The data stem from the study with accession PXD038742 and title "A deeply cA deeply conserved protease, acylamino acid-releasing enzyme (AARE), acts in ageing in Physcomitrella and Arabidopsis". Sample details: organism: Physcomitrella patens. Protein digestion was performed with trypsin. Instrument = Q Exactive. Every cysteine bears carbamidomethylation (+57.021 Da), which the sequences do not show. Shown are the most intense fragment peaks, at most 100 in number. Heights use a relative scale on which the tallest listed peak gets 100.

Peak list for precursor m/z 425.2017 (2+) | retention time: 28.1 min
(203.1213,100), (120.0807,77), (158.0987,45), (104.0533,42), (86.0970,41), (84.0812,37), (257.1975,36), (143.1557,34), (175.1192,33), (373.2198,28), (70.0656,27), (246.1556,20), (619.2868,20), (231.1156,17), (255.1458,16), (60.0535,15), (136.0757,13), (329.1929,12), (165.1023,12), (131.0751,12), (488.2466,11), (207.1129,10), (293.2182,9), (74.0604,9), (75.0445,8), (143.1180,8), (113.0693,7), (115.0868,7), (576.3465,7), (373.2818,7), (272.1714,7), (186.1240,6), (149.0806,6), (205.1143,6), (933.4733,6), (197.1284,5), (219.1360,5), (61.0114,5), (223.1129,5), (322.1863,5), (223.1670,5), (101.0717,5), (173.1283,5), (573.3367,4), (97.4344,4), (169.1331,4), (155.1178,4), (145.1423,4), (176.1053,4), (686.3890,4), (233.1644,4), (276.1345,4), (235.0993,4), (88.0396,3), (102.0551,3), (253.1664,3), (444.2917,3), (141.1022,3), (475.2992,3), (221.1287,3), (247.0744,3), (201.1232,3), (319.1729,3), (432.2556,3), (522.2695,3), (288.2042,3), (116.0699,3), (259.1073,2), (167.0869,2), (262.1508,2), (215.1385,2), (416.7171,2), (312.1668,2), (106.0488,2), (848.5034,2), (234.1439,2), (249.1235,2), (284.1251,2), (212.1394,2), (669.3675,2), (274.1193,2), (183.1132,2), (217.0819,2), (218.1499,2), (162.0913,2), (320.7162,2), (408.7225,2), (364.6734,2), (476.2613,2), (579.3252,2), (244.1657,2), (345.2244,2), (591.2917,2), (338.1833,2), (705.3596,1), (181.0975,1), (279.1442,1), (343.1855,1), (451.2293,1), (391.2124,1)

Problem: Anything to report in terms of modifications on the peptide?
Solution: None.

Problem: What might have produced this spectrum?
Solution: MVMDTPR
Confidence in the match: 99%

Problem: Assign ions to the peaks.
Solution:
70.0656 → immonium P
74.0604 → immonium T
88.0396 → immonium D
104.0533 → immonium M
175.1192 → y1
203.1213 → a2
231.1156 → b2
255.1458 → y2-NH3
272.1714 → y2
373.2198 → y3
488.2466 → y4
619.2868 → y5

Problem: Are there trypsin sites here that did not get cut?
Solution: No missed cleavages.

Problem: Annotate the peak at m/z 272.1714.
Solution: The m/z 272.1714 peak is y2, meaning the last 2 residues (PR), charge 1+.

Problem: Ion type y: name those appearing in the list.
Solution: y1, y2, y3, y4 and y5.